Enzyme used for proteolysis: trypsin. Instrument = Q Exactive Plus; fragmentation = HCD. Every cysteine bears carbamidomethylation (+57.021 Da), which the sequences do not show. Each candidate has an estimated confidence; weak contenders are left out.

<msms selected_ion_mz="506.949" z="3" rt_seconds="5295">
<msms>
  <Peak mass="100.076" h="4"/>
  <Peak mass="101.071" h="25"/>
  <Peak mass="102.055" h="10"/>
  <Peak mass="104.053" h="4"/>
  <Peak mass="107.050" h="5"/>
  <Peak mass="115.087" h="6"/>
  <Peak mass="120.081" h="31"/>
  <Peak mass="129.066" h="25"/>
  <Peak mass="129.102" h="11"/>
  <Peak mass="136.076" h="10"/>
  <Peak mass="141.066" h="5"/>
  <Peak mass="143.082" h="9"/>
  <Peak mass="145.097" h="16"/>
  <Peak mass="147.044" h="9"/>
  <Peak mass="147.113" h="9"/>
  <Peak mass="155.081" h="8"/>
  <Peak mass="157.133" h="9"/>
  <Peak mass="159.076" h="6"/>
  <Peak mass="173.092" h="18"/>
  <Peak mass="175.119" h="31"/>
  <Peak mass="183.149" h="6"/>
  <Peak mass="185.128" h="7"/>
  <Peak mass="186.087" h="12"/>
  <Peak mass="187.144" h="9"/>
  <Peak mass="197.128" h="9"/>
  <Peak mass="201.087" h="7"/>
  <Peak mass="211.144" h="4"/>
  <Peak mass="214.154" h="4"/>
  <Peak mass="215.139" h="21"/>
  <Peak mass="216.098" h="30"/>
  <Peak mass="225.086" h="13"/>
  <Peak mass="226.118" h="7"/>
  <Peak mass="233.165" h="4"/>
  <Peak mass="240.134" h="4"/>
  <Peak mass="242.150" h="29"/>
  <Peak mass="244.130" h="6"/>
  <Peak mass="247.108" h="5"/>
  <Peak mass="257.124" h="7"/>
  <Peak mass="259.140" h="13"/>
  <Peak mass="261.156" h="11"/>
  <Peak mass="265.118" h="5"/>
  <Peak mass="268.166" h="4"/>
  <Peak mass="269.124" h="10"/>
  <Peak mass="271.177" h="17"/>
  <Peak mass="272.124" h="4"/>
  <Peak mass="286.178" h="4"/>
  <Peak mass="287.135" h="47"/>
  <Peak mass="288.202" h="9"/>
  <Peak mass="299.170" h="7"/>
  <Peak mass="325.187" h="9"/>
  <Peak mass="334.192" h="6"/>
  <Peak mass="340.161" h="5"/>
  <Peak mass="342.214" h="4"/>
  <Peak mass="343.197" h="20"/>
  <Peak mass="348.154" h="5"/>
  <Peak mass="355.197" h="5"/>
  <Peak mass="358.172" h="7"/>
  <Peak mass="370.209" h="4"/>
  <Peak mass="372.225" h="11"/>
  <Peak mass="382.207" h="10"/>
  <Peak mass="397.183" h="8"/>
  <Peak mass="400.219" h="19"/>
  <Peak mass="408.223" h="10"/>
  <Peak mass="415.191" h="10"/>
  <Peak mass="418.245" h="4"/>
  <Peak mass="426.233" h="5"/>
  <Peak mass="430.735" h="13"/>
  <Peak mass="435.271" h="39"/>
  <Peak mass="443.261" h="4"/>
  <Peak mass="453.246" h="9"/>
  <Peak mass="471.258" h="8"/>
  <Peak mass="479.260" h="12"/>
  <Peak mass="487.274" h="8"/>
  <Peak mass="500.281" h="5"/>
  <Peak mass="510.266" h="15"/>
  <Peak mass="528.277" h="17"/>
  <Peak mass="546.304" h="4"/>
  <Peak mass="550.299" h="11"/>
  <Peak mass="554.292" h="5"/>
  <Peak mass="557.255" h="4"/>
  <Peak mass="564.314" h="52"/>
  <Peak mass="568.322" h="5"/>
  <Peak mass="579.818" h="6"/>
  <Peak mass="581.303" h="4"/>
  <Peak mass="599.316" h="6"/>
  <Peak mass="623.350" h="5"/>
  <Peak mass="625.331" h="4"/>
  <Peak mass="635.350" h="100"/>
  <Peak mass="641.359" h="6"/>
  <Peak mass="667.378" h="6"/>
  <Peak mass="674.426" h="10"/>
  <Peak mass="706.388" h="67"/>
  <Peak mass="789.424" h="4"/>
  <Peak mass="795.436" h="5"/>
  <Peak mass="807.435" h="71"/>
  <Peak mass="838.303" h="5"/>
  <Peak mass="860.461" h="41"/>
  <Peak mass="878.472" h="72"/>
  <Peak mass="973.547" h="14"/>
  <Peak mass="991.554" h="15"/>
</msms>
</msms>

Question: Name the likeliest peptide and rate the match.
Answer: GAITGGAIATAAEFLR 0.99

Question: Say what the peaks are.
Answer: 175.119 [y(1)]; 288.202 [y(2)]; 435.271 [y(3)]; 564.314 [y(4)]; 635.350 [y(5)]; 706.388 [y(6)]; 807.435 [y(7)]; 878.472 [y(8)]; 991.554 [y(9)]; 129.066 [b(2)]; 242.150 [b(3)]; 343.197 [b(4)]; 400.219 [b(5)]; 528.277 [b(7)]; 641.359 [b(8)]; 271.177 [y(2)-NH3]; 418.245 [y(3)-NH3]; 546.304 [y(4)-H2O]; 789.424 [y(7)-H2O]; 860.461 [y(8)-H2O]; 430.735 [y(8)-H2O 2+]; 973.547 [y(9)-H2O]; 487.274 [y(9)-H2O 2+]; 579.818 [y(12)-H2O 2+]; 325.187 [b(4)-H2O]; 382.207 [b(5)-H2O]; 510.266 [b(7)-H2O]; 623.350 [b(8)-H2O]; 795.436 [b(10)-H2O]; 101.071 [a(2)]; 214.154 [a(3)]; 372.225 [a(5)]; 500.281 [a(7)]; 115.087 [int AA-CO]; 141.066 [int TG-H2O]; 143.082 [int AA]; 145.097 [int AT-CO]; 155.081 [int AT-H2O]; 157.133 [int AI-CO]; 159.076 [int TG]; 173.092 [int AT]; 185.128 [int AI]; 186.087 [int GGA]; 187.144 [int IT-CO]; 197.128 [int IT-H2O]; 201.087 [int AE]; 215.139 [int IT]; 216.098 [int TGG]; 226.118 [int ATA-H2O]; 244.130 [int ATA]; 268.166 [int AIT-H2O]; 272.124 [int AAE]; 286.178 [int AIT]; 287.135 [int TGGA]; 299.170 [int GGAI]; 348.154 [int AEF]; 102.055 [immonium E]; 120.081 [immonium F]

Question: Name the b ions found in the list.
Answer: b2, b3, b4, b5, b7 and b8.

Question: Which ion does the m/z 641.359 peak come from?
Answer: The identity of the m/z 641.359 peak is b(8): the first 8 residues (GAITGGAI), charge 1+.

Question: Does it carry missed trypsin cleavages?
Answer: The peptide contains none.

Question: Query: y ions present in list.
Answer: y1, y2, y3, y4, y5, y6, y7, y8 and y9.